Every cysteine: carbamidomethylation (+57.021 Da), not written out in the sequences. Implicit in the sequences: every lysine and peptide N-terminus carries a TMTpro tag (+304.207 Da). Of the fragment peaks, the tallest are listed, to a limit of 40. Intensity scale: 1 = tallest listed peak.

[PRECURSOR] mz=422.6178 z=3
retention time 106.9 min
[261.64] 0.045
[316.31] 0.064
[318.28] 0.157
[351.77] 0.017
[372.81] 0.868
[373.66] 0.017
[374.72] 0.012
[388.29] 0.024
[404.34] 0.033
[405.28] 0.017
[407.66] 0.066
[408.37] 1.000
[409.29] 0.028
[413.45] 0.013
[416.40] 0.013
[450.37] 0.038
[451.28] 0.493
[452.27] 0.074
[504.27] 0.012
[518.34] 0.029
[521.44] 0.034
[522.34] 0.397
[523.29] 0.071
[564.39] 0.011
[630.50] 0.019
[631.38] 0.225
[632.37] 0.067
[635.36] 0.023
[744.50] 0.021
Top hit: AAALLAK (fair, 70%); alternatively AAAILAK (speculative, 30%)
Matched peaks (first sequence):
261.64	y2²⁺
316.31	b4²⁺
318.28	y3²⁺
372.81	b5²⁺
408.37	b6²⁺
451.28	y1
452.27	y1+i
518.34	b3
522.34	y2
523.29	y2+i
631.38	b4
632.37	b4+i
635.36	y3
744.50	b5

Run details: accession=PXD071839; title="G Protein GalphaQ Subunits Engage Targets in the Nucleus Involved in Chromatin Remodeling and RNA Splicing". The material is from Homo sapiens. Sample details: strain: HEK293A; material: cells; extract: streptavidin pulldown of biotinylated proteins; multiplexed conditions: Galphaq(Q209L)-TurboID, Galphaq(wild type)-TurboID, TurboID-CaaX control. Protein cleavage by trypsin. Fragmentation was carried out by CID, with Orbitrap Fusion as the instrument. Fragment masses are of low resolution, good to about 0.5 m/z.